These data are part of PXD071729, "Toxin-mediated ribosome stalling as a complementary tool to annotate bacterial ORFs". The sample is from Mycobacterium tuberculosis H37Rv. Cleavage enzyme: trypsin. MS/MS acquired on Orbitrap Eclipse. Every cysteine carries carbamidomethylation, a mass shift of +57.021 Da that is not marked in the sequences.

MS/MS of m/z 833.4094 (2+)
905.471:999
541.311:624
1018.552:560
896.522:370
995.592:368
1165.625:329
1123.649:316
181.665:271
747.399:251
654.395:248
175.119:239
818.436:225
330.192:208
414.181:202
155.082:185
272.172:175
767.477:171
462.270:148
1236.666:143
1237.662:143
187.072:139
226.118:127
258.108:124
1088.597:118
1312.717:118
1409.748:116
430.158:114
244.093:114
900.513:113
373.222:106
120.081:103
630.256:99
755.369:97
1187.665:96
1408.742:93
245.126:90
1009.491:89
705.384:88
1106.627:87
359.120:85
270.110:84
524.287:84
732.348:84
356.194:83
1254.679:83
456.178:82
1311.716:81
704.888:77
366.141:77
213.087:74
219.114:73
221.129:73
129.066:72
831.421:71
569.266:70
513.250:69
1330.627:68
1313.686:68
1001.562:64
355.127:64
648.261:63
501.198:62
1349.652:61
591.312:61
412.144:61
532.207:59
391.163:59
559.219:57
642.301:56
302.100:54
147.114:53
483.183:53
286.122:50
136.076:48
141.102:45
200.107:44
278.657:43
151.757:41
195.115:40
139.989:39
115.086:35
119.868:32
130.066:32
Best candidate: AGEGDAFISAGVETVSR (confidence 99%)
Chemical formula: C70H112N20O27
Precursor error: +2.2 ppm
Matched intensity: 39%
Bond coverage: 11 of 16
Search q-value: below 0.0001
Protein's organism: Mycobacterium tuberculosis
Precursor neutral mass: 1664.804 Da
Assigned peaks: 120.081: imm(F); 129.066: b2; 175.119: y1; 244.093: int GEG; 245.126: y2-NH3; 258.108: b3; 302.100: int EGD; 359.120: int GEGD; 391.163: int GDAF; 412.144: b5-H2O; 430.158: b5; 462.270: y4; 483.183: b6-H2O; 501.198: b6; 591.312: y5; 630.256: b7-H2O; 648.261: b7; 747.399: y7; 818.436: y8; 905.471: y9; 1018.552: y10; 1165.625: y11; 1236.666: y12; 1237.662: y12 isotope
Likely interfering peptide: AADPGMQVEILPAPTR [z=2] - 373.222: y3; 541.311: y5; 654.395: y6; 767.477: y7; 896.522: y8; 995.592: y9; 1123.649: y10; 1311.716: y12